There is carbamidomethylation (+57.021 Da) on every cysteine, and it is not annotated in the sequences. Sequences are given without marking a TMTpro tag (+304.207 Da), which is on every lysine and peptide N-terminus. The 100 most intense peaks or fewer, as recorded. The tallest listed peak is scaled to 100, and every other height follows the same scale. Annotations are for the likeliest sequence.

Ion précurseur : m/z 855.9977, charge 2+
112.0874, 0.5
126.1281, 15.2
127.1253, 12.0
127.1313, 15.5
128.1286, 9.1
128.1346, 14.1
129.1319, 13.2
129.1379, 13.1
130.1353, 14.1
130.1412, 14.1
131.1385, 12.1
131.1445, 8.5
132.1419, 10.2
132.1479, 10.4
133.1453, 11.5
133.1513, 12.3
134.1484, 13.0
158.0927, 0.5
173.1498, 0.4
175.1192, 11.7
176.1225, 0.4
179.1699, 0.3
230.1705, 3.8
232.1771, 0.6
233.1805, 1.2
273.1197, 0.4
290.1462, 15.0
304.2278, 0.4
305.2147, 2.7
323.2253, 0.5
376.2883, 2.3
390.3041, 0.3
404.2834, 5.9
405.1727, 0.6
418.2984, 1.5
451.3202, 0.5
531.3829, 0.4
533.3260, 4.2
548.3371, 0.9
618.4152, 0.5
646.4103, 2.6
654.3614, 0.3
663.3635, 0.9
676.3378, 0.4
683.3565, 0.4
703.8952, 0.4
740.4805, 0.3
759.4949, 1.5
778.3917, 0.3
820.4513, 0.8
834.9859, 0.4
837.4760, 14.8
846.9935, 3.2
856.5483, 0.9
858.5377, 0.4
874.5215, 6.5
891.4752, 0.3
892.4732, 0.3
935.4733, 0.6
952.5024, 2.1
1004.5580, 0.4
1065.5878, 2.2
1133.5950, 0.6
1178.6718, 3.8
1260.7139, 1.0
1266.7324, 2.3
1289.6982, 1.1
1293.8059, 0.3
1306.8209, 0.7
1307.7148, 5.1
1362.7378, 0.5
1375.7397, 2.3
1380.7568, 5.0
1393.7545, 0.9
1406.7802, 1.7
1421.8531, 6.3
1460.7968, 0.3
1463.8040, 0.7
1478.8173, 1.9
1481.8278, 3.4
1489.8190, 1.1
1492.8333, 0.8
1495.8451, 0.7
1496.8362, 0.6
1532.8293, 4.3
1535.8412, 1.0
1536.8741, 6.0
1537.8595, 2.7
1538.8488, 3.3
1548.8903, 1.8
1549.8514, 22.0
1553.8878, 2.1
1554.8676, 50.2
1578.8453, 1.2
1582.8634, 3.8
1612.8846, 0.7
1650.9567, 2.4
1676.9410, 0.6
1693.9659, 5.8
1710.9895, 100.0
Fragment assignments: R-NH3 immonium (112.09) | tag reporter (126.13) | tag reporter (127.13) | tag reporter (127.13) | tag reporter (128.13) | tag reporter (128.13) | tag reporter (129.13) | tag reporter (129.14) | tag reporter (130.14) | tag reporter (130.14) | tag reporter (131.14) | tag reporter (131.14) | tag reporter (132.14) | tag reporter (132.15) | tag reporter (133.15) | tag reporter (133.15) | tag reporter (134.15) | y1-NH3 (158.09) | y1 (175.12) | y1 iso1 (176.12) | y2-NH3 (273.12) | y2 (290.15) | cleaved tag (305.21) | a1 (376.29) | b1 (404.28) | y3 (405.17) | b2 (533.33) | a3 (618.42) | b3 (646.41) | y8++ (654.36) | DKD internal (663.36) | b4 (759.49) | DKDD internal (778.39) | y4-NH3 (820.45) | y4 (837.48) | parent-H2O++ (846.99) | b5 (874.52) | y5-NH3 (935.47) | y5 (952.50) | y6 (1065.59) | y7 (1178.67) | y8-H2O (1289.70) | b6 (1306.82) | y8 (1307.71) | b7 (1421.85) | b8 (1536.87) | parent (1710.99)
Call: VEIIDKDDR, 99%
Modified residues: only the fixed ones | Formula: C62[13C]14H129N15[15N]4O24 | Monoisotopic mass: 1709.9809 Da | Precursor error: -0.0 ppm | Matched intensity: 74% | From protein: Myomesin-3 (MYOM3, A0A9F2N3M7) | Position in protein: 928-936 | Protein's organism: Python bivittatus | Observed mass: 1709.981 Da

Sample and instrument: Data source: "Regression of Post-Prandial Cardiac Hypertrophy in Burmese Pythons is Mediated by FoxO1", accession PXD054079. Sample organism: Python bivittatus. The sample: material: heart ventricle tissue; mixed: pooled feeding timepoints (TMT multiplex). The digestion used trypsin. Instrument of acquisition: Q Exactive HF-X. Note that fragments of known charge are reported as if singly charged.